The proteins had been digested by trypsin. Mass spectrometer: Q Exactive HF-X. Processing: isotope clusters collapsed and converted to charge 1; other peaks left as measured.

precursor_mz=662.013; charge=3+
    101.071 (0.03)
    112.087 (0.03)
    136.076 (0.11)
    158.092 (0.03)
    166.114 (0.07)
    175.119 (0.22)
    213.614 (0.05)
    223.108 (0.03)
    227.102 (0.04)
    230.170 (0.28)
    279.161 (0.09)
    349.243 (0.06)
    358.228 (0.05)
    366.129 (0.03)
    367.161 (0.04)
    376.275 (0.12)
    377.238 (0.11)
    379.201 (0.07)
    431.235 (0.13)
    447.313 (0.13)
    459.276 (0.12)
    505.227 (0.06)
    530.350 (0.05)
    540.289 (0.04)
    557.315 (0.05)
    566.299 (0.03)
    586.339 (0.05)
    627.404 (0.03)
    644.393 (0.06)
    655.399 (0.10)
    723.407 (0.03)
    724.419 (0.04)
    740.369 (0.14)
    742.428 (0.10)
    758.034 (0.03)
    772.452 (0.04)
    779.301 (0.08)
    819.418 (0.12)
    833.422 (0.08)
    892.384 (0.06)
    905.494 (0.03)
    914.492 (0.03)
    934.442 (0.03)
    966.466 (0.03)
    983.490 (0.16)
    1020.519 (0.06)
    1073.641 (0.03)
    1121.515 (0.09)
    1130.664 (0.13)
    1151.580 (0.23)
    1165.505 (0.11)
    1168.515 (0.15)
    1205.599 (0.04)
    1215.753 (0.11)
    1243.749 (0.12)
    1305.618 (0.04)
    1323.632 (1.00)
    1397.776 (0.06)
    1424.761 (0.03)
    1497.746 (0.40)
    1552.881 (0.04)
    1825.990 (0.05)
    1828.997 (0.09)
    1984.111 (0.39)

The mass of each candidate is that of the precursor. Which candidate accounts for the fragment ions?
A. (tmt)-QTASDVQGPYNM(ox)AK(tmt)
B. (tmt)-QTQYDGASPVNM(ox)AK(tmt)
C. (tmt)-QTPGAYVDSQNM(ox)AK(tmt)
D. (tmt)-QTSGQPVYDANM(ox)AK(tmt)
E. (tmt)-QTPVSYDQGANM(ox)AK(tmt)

Chosen: E ((tmt)-QTPVSYDQGANM(ox)AK(tmt)). Per candidate, the matched b and y ions number 4 for A, 4 for B, 4 for C, 5 for D and 9 for E.

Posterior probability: 99%
Assignments: {"immonium Q": 101.071, "immonium Y": 136.076, "cleaved tag": 230.170, "b1": 358.228, "y1": 376.275, "y2": 447.313, "b2": 459.276, "y3-64": 530.350, "a4": 627.404, "y4-64": 644.393, "b4": 655.399, "b5-18": 724.419, "b5": 742.428, "y6-64": 772.452, "y6-17": 819.418, "b6": 905.494, "b7": 1020.519, "b9": 1205.599}